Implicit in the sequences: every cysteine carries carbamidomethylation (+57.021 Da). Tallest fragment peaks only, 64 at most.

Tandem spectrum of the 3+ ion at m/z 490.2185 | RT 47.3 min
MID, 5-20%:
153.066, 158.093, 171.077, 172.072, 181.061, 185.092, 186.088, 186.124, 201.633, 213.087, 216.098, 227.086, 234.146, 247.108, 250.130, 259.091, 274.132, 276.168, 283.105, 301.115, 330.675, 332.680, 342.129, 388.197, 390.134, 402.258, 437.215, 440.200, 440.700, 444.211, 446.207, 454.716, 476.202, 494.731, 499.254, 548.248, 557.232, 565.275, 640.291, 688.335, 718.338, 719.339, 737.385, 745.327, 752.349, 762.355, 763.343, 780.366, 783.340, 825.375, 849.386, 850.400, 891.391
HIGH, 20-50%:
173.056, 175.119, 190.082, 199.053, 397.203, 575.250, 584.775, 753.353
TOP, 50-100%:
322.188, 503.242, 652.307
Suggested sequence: DGQYPDEFDARR (0.99)
Elemental formula: C62H89N19O23
Calculated monoisotopic mass: 1467.6379 Da
Error: -2.9 ppm
Precursor neutral mass: 1467.634 Da
Marked peaks: 503.242 [y8 2+], 175.119 [y1], 397.203 [y6 2+], 584.775 [y9 2+], 173.056 [b2], 201.633 [y3 2+], 301.115 [b3], 454.716 [y7 2+], 158.093 [y1-NH3], 494.731 [y8-NH3 2+], 640.291 [y10-NH3 2+], 402.258 [y3], 283.105 [b3-H2O], 891.391 [y7-NH3], 332.680 [y5 2+], 342.129 [PDE internal], 388.197 [y6-H2O 2+], 446.207 [y7-NH3 2+]
Probably co-isolated: GKEEMLQSQDFR, charge 3, m/z 489.90; its peaks: 186.124 [b2], 322.188 [y2], 437.215 [y3], 444.211 [b4], 565.275 [y4], 575.250 [b5], 652.307 [y5], 688.335 [b6], 780.366 [y6]

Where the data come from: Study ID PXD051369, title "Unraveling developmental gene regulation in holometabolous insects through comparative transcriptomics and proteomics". organism=Bombyx mori. Experimental condition: material: whole animal; time: pupa, day 3 post-pupation; stage: pupa. Proteins were digested with trypsin. MS instrument: Orbitrap Exploris 480 | fragmentation: HCD.